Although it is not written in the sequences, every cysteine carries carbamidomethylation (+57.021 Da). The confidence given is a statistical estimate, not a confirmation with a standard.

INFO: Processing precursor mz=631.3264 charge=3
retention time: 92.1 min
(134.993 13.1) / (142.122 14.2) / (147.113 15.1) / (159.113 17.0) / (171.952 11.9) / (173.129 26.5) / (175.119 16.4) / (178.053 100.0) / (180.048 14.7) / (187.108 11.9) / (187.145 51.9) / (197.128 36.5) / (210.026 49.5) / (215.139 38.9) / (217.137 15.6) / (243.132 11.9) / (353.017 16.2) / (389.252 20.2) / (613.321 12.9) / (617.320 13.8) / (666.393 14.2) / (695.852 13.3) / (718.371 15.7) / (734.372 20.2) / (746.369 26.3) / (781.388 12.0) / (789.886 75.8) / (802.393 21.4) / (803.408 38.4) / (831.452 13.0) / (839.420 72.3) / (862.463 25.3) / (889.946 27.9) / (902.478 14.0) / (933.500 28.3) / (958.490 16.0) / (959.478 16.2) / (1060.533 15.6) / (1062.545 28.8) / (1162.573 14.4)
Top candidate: ITVSTNDVEAKETDTLR 99%
Formula: C78H134N22O32
Theoretical neutral mass: 1890.9535 Da
Measured neutral mass: 1890.957 Da
Residues whose order the peaks leave open: N6-V8, E12-D14, T15-L16
Labelled peaks: 159.11 [internal VS-CO]; 175.12 [y1]; 187.11 [internal VS]; 187.15 [a2]; 197.13 [b2-H2O]; 215.14 [b2]; 389.25 [y3]; 695.85 [y12²⁺]; 734.37 [y6]; 746.37 [y13²⁺]; 789.89 [y14²⁺]; 839.42 [y15²⁺]; 862.46 [y7]; 889.95 [y16²⁺]; 933.50 [y8]; 959.48 [b9]; 1062.55 [y9]

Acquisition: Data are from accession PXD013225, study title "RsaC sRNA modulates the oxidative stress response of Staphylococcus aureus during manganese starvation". The sample analysed here came from Staphylococcus aureus. Proteolytic enzyme: trypsin.